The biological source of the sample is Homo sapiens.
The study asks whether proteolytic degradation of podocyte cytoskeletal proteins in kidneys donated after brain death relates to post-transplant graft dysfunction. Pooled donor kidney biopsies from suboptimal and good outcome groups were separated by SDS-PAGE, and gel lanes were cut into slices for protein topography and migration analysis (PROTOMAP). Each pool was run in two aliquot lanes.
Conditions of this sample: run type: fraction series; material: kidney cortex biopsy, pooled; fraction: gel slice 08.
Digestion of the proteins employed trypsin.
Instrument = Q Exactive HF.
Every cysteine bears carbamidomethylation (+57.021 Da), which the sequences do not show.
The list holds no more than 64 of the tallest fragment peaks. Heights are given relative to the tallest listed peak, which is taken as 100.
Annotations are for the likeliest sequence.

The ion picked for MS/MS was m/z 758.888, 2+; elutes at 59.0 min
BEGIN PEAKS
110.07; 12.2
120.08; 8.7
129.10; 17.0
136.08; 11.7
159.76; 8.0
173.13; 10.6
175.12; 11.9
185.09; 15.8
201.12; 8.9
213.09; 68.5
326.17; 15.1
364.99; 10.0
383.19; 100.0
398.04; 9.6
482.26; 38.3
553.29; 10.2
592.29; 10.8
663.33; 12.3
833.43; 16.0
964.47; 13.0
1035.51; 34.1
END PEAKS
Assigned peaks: y6+ (592.29); y7+ +A (663.33); y9+ +GI (833.43); y10+ +M (964.47); y11+ +A (1035.51); b2+ +(+26.02)-AD (213.09); b3+ +I (326.17); b4+ +G (383.19); b5+ +V (482.26); b6+ +A (553.29); y1-H2O+ (129.10); a2+ (185.09)
Likeliest peptide: (+26.02)-ADIGVAMGIAGSDVSK (prob. 90%)
Mods: an acetaldehyde adduct on the N-terminus; Theoretical neutral mass: 1515.7603 Da; Intensity explained: 79%; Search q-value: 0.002; Residues whose order the peaks leave open: A1-D2, G8-I9, G11-K16